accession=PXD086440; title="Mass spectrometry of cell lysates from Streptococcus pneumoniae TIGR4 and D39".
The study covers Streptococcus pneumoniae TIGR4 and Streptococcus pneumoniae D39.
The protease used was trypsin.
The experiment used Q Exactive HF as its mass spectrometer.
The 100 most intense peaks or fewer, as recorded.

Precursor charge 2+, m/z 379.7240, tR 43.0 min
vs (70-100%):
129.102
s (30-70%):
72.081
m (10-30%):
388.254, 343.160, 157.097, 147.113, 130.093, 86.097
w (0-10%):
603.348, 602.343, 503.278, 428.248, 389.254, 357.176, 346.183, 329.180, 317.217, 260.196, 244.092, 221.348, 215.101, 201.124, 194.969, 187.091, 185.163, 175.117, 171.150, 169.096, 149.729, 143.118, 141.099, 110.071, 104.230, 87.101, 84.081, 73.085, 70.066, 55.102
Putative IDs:
* GVVDAGIK 99%
Modifications: none; Formula: C33H59N9O11; Monoisotopic mass: 757.4334 Da; Matched intensity: 83%; Backbone bonds with an ion: 6 of 7; Order not fixed by the main ion series: G1-V2
Ions assigned: {"147.113": "y1", "260.196": "y2", "317.217": "y3", "388.254": "y4", "503.278": "y5", "602.343": "y6", "157.097": "b2", "129.102": "a2", "215.101": "internal VD", "244.092": "internal DAG", "343.160": "internal VDAG", "357.176": "internal DAGI", "72.081": "Imm-V", "84.081": "Imm-K-NH3", "86.097": "Imm-L/I", "73.085": "Imm-V iso1", "87.101": "Imm-L/I iso1", "389.254": "y4 iso1", "603.348": "y6 iso1"}